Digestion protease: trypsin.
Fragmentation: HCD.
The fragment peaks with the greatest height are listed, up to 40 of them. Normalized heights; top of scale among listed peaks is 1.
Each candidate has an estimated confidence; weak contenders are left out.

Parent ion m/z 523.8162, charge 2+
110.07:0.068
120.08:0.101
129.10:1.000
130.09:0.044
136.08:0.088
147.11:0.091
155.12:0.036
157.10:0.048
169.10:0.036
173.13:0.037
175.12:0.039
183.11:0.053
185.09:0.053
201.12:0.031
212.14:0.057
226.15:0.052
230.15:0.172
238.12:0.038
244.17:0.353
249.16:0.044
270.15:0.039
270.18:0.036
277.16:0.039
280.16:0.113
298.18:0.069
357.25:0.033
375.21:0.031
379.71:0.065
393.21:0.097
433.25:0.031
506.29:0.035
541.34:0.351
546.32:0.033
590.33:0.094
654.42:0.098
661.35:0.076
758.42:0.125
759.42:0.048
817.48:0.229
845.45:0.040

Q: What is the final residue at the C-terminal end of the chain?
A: K (lysine).

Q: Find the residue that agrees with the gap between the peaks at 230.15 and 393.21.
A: Gap of 163.06 observed, consistent with residue mass 163.06 for tyrosine (Y).

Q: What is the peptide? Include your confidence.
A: TKYIPSLPK
How sure: 99%

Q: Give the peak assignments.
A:
ion	m/z
y1	147.11
y2	244.17
y3	357.25
y5	541.34
y6	654.42
y7	817.48
b2	230.15
b3	393.21
y1-H2O	129.10
y1-NH3	130.09
y2-H2O	226.15
b2-H2O	212.14
b3-H2O	375.21
int(PS-CO)	157.10
int(SL-CO)	173.13
int(SL-H2O)	183.11
int(PS)	185.09
int(SL)	201.12
int(YI-CO)	249.16
int(YI)	277.16
int(IPS-H2O)	280.16
int(IPS)	298.18
imm Y	136.08

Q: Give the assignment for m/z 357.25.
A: Identity of m/z 357.25: y3 - the last 3 residues (LPK), charge 1+.

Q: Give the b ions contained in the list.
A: b2 and b3.

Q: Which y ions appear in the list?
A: y1, y2, y3, y5, y6 and y7.

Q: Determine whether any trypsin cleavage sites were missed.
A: The count is 1, after K2.